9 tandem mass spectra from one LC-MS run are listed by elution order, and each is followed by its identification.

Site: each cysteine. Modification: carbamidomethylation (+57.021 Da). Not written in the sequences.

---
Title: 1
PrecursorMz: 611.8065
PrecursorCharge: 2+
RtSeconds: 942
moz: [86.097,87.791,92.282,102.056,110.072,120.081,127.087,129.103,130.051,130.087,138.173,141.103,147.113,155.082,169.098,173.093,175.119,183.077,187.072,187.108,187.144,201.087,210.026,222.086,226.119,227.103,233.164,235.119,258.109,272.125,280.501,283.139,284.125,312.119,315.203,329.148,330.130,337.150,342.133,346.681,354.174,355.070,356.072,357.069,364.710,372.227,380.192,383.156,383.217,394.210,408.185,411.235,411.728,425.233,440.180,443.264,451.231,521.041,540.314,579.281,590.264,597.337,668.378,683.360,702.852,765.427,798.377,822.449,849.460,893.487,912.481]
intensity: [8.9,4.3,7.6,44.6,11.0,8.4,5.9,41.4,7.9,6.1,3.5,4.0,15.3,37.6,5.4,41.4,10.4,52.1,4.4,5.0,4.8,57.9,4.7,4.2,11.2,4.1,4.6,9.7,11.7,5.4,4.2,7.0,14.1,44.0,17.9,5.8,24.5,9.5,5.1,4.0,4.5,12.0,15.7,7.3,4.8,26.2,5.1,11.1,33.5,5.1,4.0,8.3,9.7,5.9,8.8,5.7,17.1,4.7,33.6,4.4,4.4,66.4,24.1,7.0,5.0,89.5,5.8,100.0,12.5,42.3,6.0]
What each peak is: y1 +K at 147.11, y3 +PA at 315.20, y4 +G at 372.23, y5 +A at 443.26, y6 +P at 540.31, y7 +G at 597.34, y8 +A at 668.38, y9 +P at 765.43, y9++ at 383.22, y10 +G at 822.45, y10++ at 411.73, y11 +A at 893.49, b2 +EA at 201.09, b3 +E at 330.13, y1-H2O at 129.10, y1-NH3 at 130.09, b2-H2O at 183.08, b3-H2O at 312.12, b4-H2O at 383.16, b5-H2O at 440.18, a1 at 102.06, a2 at 173.09, internal-GP-CO at 127.09, internal-PA-CO at 141.10, internal-GP at 155.08, internal-PA at 169.10, internal-AGP at 226.12, internal-EAG at 258.11, internal-AEA at 272.13, internal-GPAG at 283.14, internal-AEAG at 329.15, internal-PAGPA at 394.21, internal-PAGPAG at 451.23
Peptide candidates:
- EAEAGPAGPAGPAK	0.99
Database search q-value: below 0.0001 | Precursor neutral mass: 1221.598 Da

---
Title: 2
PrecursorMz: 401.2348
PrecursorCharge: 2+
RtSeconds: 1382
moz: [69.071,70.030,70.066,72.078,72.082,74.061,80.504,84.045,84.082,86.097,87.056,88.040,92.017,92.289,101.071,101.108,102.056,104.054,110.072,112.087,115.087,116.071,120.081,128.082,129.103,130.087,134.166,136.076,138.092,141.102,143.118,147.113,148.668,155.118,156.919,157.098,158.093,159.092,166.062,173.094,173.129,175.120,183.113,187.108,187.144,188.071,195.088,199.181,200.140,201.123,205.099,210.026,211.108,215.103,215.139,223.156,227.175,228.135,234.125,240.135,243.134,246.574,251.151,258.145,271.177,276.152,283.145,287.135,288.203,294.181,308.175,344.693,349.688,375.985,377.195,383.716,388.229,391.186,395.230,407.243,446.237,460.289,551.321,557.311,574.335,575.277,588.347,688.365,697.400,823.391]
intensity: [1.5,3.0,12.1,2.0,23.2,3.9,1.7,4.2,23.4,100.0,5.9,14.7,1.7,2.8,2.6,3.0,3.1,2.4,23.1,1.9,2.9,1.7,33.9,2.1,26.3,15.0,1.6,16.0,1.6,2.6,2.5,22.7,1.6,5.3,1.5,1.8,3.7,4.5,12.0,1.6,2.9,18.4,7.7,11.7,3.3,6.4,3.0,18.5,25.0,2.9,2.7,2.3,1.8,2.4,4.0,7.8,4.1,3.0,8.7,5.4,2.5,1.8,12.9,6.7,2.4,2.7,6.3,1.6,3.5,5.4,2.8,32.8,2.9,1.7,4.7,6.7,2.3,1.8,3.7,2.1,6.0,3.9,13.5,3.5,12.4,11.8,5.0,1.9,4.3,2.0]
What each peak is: y1 +K at 147.11, y2 +F at 294.18, y3 +T at 395.23, y5 +GV at 551.32, y6++ +H at 344.69, b2 +LH at 251.15, b3 +G at 308.18, b4 +V at 407.24, y1-H2O at 129.10, y1-NH3 at 130.09, a2 at 223.16, internal-GV at 157.10, internal-VT-CO at 173.13, internal-VT-H2O at 183.11, internal-HG at 195.09, internal-VT at 201.12, internal-GVT-H2O at 240.14, internal-GVT at 258.15, Imm-V at 72.08, Imm-T at 74.06, Imm-K-NH3 at 84.08, Imm-L/I at 86.10, Imm-K at 101.11, Imm-H at 110.07, Imm-F at 120.08
Peptide candidates:
- LHGVTFK	0.99
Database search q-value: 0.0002 | Precursor neutral mass: 800.455 Da

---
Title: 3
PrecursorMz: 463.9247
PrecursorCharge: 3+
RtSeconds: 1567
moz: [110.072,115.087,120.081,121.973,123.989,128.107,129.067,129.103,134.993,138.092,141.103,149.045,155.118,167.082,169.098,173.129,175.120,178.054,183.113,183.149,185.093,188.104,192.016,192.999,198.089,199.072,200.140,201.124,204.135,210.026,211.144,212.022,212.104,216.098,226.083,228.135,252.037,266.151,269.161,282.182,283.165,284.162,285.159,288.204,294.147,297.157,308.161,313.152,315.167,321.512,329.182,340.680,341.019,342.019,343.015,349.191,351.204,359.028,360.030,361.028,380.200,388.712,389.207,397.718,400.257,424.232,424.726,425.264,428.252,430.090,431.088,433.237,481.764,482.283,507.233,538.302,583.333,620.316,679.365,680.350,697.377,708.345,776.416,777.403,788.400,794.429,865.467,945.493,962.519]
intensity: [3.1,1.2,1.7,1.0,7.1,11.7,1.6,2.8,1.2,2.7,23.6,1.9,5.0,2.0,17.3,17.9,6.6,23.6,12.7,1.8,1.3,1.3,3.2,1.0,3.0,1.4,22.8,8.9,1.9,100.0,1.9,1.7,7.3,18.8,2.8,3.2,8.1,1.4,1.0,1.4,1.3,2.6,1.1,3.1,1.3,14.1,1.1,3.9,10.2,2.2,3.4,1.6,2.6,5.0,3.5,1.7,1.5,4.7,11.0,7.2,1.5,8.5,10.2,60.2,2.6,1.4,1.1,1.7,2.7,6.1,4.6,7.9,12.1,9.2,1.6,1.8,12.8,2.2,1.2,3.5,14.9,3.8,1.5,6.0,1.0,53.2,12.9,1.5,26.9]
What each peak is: y1 +R at 175.12, y2 +I at 288.20, y3 +H at 425.26, y4 +G at 482.28, y5 +T at 583.33, y6 +N at 697.38, y6++ at 349.19, y7 +P at 794.43, y7++ at 397.72, y8 +A at 865.47, y8++ at 433.24, y9 +P at 962.52, y9++ at 481.76, y10++ +L at 538.30, b2 +VT at 201.12, b3 +N at 315.17, b4 +L at 428.25, y5-H2O++ at 283.17, y6-H2O at 679.37, y6-NH3 at 680.35, y6-NH3++ at 340.68, y7-H2O at 776.42, y7-NH3 at 777.40, y7-H2O++ at 388.71, y7-NH3++ at 389.21, y8-H2O++ at 424.23, y8-NH3++ at 424.73, y9-NH3 at 945.49, b2-H2O at 183.11, b3-H2O at 297.16, a2 at 173.13, a4 at 400.26, internal-PA-CO at 141.10, internal-PA at 169.10, internal-LP-CO at 183.15, internal-TN-CO at 188.10, internal-TN-H2O at 198.09, internal-NL-CO at 200.14, internal-LP at 211.14, internal-PN at 212.10, internal-TN at 216.10, internal-NL at 228.14, internal-PAP at 266.15, internal-LPA at 282.18, internal-PNT at 313.15, internal-TNL at 329.18, internal-PNTGH at 507.23, internal-PNTGHI at 620.32, Imm-H at 110.07
Peptide candidates:
- VTNLPAPNTGHIR	0.99
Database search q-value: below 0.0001 | Precursor neutral mass: 1388.752 Da

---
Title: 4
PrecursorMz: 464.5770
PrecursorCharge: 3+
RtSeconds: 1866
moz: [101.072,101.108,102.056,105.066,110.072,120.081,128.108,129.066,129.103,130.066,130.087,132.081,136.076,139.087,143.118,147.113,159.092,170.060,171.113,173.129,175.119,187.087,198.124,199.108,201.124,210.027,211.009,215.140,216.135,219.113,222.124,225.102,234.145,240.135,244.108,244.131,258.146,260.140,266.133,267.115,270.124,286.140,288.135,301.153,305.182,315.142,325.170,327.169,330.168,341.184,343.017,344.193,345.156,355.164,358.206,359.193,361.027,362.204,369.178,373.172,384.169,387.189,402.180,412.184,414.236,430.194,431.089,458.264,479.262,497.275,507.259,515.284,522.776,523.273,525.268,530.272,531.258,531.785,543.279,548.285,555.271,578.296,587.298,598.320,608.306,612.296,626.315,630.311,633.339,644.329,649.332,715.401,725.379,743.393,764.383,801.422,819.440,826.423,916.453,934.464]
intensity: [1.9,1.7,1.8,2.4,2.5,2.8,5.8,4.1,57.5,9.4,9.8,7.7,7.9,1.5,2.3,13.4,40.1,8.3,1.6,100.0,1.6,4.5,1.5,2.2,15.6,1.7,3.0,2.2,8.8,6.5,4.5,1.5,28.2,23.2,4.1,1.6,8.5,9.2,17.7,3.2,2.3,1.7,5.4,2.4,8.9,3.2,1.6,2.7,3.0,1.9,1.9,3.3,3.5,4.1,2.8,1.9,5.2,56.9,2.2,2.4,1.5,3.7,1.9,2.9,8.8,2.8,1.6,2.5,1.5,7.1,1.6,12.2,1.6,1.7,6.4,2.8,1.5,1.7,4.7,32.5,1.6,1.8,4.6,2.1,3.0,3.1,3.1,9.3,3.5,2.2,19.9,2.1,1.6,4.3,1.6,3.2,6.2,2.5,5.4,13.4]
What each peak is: y1 +K at 147.11, y2 +S at 234.15, y3 +A at 305.18, y4 +G at 362.20, y5 +W at 548.29, y6 +T at 649.33, y6++ at 325.17, y8 +GL at 819.44, y9 +D at 934.46, y10++ +K at 531.79, b2 +SI at 201.12, b3 +E at 330.17, b4 +K at 458.26, b6 +DG at 630.31, b7 +L at 743.39, y1-H2O at 129.10, y1-NH3 at 130.09, y2-H2O at 216.14, y4-H2O at 344.19, y5-H2O at 530.27, y5-NH3 at 531.26, y5-NH3++ at 266.13, y8-H2O at 801.42, y9-H2O at 916.45, y10-H2O++ at 522.78, y10-NH3++ at 523.27, y11-H2O++ at 587.30, y12-NH3++ at 644.33, b6-H2O at 612.30, b7-H2O at 725.38, a2 at 173.13, a7 at 715.40, internal-GA-CO at 101.07, internal-GA at 129.07, internal-GL-CO at 143.12, internal-GL at 171.11, internal-LT at 215.14, internal-EK-H2O at 240.14, internal-WG at 244.11, internal-KD at 244.13, internal-EK at 258.15, internal-TW-CO at 260.14, internal-TW-H2O at 270.12, internal-DGL at 286.14, internal-TW at 288.14, internal-KDG at 301.15, internal-TWG at 345.16, internal-EKD-H2O at 355.16, internal-EKD at 373.17, internal-DGLT at 387.19, internal-WGAS at 402.18, internal-KDGL at 414.24, internal-EKDG at 430.19, Imm-K at 101.11, Imm-E at 102.06, Imm-W at 159.09
Peptide candidates:
- SIEKDGLTWGASK	0.99
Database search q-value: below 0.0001 | Precursor neutral mass: 1390.709 Da

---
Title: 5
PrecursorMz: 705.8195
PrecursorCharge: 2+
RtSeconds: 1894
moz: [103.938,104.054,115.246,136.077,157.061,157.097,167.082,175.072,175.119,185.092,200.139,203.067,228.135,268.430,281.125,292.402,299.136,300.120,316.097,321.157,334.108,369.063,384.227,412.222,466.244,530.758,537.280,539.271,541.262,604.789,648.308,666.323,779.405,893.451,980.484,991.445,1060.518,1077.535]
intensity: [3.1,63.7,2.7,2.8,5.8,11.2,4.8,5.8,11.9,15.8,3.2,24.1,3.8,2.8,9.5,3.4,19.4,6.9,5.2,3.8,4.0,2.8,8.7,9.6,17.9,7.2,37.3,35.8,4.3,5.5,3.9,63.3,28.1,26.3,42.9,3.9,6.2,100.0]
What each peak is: y1 +R at 175.12, y4 +GAY at 466.24, y5 +A at 537.28, y6 +E at 666.32, y7 +I at 779.41, y8 +N at 893.45, y9 +S at 980.48, y10 +P at 1077.54, y10++ at 539.27, y11++ +M at 604.79, b2 +SD at 203.07, b3 +M at 334.11, y2-NH3 at 321.16, y6-H2O at 648.31, y10-NH3 at 1060.52, y10-NH3++ at 530.76, b3-H2O at 316.10, a2 at 175.07, internal-PS-CO at 157.10, internal-PS-H2O at 167.08, internal-PS at 185.09, internal-NI-CO at 200.14, internal-NI at 228.14, internal-PSN-H2O at 281.13, internal-PSN at 299.14, internal-PSNI at 412.22, internal-PSNIE at 541.26, Imm-M at 104.05, Imm-Y at 136.08
Peptide candidates:
- SDMPSNIEAGAYR	0.99
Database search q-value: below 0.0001 | Precursor neutral mass: 1409.624 Da

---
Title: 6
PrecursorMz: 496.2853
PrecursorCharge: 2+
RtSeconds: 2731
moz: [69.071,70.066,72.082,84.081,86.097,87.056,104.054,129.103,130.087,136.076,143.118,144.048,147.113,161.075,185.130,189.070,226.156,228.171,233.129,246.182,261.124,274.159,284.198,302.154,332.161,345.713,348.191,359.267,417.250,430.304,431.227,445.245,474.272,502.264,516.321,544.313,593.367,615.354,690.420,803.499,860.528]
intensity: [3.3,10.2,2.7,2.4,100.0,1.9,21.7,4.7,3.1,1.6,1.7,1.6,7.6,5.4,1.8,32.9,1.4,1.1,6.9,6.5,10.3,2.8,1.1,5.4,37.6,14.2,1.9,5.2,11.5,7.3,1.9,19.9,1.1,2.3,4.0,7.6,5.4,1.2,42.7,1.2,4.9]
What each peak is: y1 +K at 147.11, y2 +V at 246.18, y3 +I at 359.27, y4 +A at 430.30, y5 +Y at 593.37, y6 +P at 690.42, y6++ at 345.71, y7 +I at 803.50, y8 +G at 860.53, b2 +MG at 189.07, b3 +I at 302.15, y1-H2O at 129.10, y1-NH3 at 130.09, y2-H2O at 228.17, a2 at 161.08, a3 at 274.16, internal-AI at 185.13, internal-PY-CO at 233.13, internal-PY at 261.12, internal-AIV at 284.20, internal-PYA at 332.16, internal-YAI at 348.19, internal-GIPY at 431.23, internal-IPYA at 445.25, internal-PYAIV at 544.31, Imm-P at 70.07, Imm-V at 72.08, Imm-K-NH3 at 84.08, Imm-L/I at 86.10, Imm-M at 104.05, Imm-Y at 136.08
Peptide candidates:
- MGIPYAIVK	0.99
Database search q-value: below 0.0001 | Precursor neutral mass: 990.556 Da

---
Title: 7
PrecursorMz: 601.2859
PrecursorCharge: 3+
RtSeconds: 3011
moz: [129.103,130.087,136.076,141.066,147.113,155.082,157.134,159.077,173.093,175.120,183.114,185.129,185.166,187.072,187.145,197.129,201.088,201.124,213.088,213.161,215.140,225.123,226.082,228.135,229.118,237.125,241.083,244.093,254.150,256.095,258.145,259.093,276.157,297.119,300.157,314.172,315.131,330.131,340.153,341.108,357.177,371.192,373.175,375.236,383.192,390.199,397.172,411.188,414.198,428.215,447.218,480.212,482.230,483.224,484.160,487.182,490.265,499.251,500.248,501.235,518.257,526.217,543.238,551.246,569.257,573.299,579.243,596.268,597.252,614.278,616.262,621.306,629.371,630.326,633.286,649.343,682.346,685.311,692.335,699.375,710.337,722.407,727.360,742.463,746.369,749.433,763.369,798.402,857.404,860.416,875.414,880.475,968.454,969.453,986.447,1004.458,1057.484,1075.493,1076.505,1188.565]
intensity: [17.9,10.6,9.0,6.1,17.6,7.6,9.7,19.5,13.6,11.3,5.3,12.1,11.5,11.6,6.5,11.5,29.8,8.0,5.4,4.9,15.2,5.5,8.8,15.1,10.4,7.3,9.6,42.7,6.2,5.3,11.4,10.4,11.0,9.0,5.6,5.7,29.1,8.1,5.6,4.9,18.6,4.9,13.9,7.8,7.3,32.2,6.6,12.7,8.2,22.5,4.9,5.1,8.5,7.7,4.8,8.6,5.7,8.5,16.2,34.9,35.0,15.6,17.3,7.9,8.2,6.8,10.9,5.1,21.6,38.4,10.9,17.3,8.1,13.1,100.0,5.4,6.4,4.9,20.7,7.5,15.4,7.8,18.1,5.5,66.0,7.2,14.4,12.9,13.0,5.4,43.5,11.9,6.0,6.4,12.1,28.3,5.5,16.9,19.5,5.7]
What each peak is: y1 +K at 147.11, y2 +E at 276.16, y3 +N at 390.20, y4 +Q at 518.26, y5 +D at 633.29, y6 +L at 746.37, y7 +E at 875.41, y8 +E at 1004.46, y9 +A at 1075.49, y10 +L at 1188.57, b2 +DA at 187.07, b3 +L at 300.16, b4 +N at 414.20, b5 +E at 543.24, b6 +A at 614.28, b7 +L at 727.36, b8 +A at 798.40, y1-H2O at 129.10, y1-NH3 at 130.09, y2-H2O at 258.15, y3-NH3 at 373.18, y4-H2O at 500.25, y4-NH3 at 501.24, y5-NH3 at 616.26, y7-H2O at 857.40, y8-H2O at 986.45, y9-H2O at 1057.48, y11-H2O++ at 621.31, b4-NH3 at 397.17, b5-NH3 at 526.22, b6-H2O at 596.27, b6-NH3 at 597.25, b7-NH3 at 710.34, a2 at 159.08, internal-AL-CO at 157.13, internal-EA-CO at 173.09, internal-AL at 185.13, internal-EA at 201.09, internal-LD-CO at 201.12, internal-NE-H2O at 226.08, internal-LN at 228.14, internal-LD at 229.12, internal-EE-H2O at 241.08, internal-NE at 244.09, internal-EE at 259.09, internal-NEA-H2O at 297.12, internal-EAL at 314.17, internal-NEA at 315.13, internal-AEE at 330.13, internal-LNE at 357.18, internal-ALNE at 428.22, internal-DQNE at 487.18, y9 M+1 at 1076.51
Peptide candidates:
- DALNEALAEELDQNEK	0.99
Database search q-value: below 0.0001 | Precursor neutral mass: 1800.836 Da

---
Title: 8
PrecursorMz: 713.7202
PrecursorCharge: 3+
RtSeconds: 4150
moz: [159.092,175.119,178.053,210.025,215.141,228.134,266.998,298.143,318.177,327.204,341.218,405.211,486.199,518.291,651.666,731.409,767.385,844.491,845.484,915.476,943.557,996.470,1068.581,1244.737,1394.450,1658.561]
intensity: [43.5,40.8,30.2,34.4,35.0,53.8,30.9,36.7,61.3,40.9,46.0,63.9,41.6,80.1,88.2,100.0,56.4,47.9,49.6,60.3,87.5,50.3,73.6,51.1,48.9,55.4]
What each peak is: y3 +GNK at 318.18, y4 +S at 405.21, y5 +I at 518.29, y7 +NV at 731.41, y8 +L at 844.49, y9 +V at 943.56, b5 at 486.20, internal-VLN at 327.20, internal-NLL at 341.22
Peptide candidates:
- DANNADAIANLLVLNVISGNK	0.90
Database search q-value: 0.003 | Precursor neutral mass: 2138.139 Da

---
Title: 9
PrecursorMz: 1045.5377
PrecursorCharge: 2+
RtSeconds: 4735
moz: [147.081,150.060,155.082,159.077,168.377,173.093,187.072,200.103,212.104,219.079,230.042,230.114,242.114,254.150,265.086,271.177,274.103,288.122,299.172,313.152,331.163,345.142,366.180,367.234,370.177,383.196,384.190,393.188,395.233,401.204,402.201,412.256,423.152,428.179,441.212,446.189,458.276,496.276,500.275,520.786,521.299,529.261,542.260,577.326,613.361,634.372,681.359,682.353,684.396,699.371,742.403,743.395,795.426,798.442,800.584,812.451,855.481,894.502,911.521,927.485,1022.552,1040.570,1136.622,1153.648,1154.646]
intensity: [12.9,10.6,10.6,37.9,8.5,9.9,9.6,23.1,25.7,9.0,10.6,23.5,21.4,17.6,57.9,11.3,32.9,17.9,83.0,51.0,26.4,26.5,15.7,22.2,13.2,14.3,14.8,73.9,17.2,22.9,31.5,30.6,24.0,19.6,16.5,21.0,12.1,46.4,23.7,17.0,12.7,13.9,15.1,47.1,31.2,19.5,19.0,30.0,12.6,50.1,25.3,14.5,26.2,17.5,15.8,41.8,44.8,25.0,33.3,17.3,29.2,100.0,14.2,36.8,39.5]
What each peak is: y1 +M at 150.06, y2 +D at 265.09, y4 +SA at 423.15, b2 +QA at 200.10, b3 +V at 299.17, b4 +I at 412.26, b7 +TGE at 699.37, b8 +L at 812.45, b9 +V at 911.52, b10 +E at 1040.57, b11 +I at 1153.65, b4-NH3 at 395.23, b5-NH3 at 496.28, b7-H2O at 681.36, b8-NH3 at 795.43, b9-NH3 at 894.50, b10-H2O at 1022.55, b11-NH3 at 1136.62, a3 at 271.18, internal-AT-H2O at 155.08, internal-TG at 159.08, internal-AT at 173.09, internal-GE at 187.07, internal-TGA-H2O at 212.10, internal-TGA at 230.11, internal-SAD at 274.10, internal-TGAT at 331.16, internal-ASAD at 345.14, internal-ITGE at 401.20, b11 M+1 at 1154.65
Peptide candidates:
- QAVITGELVEIITGATASADM	0.99
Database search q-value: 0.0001 | Precursor neutral mass: 2089.061 Da

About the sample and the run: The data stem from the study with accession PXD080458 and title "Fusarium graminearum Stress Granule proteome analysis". This sample is of Fusarium graminearum origin. The study characterises heat shock-induced stress granule-like structures in the wheat pathogen Fusarium graminearum, using purification followed by RNA-seq and proteomics. Proteins in the stress granule-enriched fraction were compared with whole-cell lysate under heat shock to find putative stress granule components, such as the mRNA export factor FgYra1. Recorded for this sample: extract: stress granule-enriched fraction. The protease used was trypsin. Mass spectrometer: Q Exactive.